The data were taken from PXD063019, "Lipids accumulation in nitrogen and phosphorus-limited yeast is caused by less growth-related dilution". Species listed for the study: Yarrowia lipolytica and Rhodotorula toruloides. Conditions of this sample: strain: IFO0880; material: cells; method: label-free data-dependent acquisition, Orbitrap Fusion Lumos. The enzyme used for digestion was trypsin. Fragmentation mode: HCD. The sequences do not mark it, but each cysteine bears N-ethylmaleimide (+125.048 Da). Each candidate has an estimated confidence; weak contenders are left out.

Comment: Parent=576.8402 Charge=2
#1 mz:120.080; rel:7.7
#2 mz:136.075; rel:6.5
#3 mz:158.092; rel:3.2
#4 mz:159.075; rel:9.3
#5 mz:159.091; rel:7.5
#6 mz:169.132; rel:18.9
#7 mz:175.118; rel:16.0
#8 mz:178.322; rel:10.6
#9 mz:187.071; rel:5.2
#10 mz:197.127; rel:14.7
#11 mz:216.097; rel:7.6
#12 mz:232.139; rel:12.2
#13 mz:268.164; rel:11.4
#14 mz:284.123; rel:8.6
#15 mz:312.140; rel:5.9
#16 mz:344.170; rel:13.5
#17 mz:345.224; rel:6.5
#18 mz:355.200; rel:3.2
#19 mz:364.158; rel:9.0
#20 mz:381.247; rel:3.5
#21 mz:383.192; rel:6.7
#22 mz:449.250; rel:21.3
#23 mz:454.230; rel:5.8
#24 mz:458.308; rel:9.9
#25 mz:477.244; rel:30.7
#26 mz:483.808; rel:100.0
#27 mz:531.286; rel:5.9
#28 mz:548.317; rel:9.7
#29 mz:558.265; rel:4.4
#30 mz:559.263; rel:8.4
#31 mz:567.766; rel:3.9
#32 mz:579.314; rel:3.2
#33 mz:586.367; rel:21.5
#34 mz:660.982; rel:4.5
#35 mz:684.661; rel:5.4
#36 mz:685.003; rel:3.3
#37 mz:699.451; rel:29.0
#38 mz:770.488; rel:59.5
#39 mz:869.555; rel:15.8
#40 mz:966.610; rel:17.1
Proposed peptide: DAPVALQLIGR
Confidence: secure, 99%
Modified residues: none; Chemical formula: C51H89N15O15; Mass error: -0.4 ppm; Matched intensity: 69%; Backbone bonds with an ion: 9 of 10; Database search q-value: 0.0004; Precursor neutral mass: 1151.666 Da; Order taken from the database: D1-A2
Explained peaks: 158.092: y1-NH3, 159.075: a2, 169.132: int(PV-CO), 175.118: y1, 187.071: b2, 197.127: int(PV), 232.139: y2, 268.164: int(APV), 284.123: b3, 345.224: y3, 355.200: a4, 381.247: int(PVAL), 383.192: b4, 454.230: b5, 458.308: y4, 483.808: y9^2, 586.367: y5, 699.451: y6, 770.488: y7, 869.555: y8, 966.610: y9